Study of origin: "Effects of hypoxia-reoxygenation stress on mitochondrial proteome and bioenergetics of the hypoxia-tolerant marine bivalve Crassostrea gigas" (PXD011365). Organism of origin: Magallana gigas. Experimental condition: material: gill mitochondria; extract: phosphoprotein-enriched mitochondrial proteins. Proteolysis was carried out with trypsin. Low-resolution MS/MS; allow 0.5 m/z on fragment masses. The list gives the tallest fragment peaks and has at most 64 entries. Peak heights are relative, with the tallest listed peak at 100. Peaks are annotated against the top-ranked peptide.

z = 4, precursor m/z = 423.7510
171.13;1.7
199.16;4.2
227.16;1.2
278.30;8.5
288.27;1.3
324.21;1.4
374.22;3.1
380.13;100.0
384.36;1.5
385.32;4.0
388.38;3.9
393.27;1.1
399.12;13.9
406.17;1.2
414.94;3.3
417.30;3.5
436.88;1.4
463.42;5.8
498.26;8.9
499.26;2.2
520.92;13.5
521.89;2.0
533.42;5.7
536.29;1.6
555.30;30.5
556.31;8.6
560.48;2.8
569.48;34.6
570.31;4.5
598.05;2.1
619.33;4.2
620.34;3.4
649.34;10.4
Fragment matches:
b5²⁺	278.30
y10³⁺	380.13
b3	385.32
y11³⁺ or y3-H2O	399.12
y3	417.30
y8²⁺	463.42
b4	498.26
b4 13C	499.26
y9²⁺	520.92
b10²⁺	533.42
b5	555.30
b5 13C	556.31
y10-H2O²⁺	560.48
y10²⁺	569.48
y11²⁺	598.05
Putative peptide: RIDLGPDGKLPLEIR (high, 99%)
Molecular formula: C75H130N22O22 | Calculated mass: 1690.9730 Da | Intensity explained: 83% | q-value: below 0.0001 | Measured neutral mass: 1690.975 Da | Stretches of unproven order: R1-D3, G8-L10, P11-L12, E13-R15